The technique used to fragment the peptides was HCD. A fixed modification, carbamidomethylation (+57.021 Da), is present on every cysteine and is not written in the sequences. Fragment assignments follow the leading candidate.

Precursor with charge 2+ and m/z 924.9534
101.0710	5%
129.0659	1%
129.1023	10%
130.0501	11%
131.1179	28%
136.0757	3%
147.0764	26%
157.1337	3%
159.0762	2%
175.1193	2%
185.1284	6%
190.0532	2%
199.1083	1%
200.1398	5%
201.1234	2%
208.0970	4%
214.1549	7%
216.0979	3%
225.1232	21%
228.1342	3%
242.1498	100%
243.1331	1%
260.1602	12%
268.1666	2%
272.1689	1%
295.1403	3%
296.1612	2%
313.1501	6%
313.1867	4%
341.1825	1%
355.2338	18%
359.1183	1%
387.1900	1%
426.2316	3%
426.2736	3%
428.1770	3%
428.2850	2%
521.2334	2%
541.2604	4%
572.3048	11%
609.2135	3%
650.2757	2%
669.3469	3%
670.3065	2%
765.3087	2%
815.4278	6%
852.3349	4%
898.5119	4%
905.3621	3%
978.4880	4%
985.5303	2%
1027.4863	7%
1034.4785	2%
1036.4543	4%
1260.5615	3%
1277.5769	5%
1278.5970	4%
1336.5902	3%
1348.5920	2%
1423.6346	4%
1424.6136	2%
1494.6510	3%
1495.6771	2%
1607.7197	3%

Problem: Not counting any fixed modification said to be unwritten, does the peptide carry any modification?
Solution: No modification to report.

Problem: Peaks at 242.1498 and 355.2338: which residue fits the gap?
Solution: A gap of 113.0840 fits leucine or isoleucine (L/I), residue mass 113.0841.

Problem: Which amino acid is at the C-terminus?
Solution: Glutamine [Q].

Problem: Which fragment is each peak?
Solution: Imm-Q 101.0710, y1-18 129.0659, y1-17 130.0501, Imm-Y 136.0757, y1 147.0764, int. IA-28 157.1337, int. AS 159.0762, int. IA 185.1284, int. PT 199.1083, int. NL-28 200.1398, a2 214.1549, int. TN 216.0979, b2-17 225.1232, int. NL 228.1342, b2 242.1498, y2-17 243.1331, y2 260.1602, int. PTN-18 295.1403, int. PTN 313.1501, int. QIA 313.1867, int. KDP 341.1825, b3 355.2338, int. DEN 359.1183, int. IASD 387.1900, int. PTNL 426.2316, b4 426.2736, int. DPTN 428.1770, int. NYKD 521.2334, y5 572.3048, y6-17 670.3065, y7 815.4278, y8 978.4880, b9 1034.4785, y11 1336.5902, y12 1423.6346

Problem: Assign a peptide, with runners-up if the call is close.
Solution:
1. LQIASDENYKDPTNLQ (secure, 99%)

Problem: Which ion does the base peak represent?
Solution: At m/z 242.1498 the ion is b2, which denotes the first 2 residues (LQ), charge 1+.

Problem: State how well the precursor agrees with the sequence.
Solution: By calculation the m/z is 924.9523, which means an error of +1.1 ppm.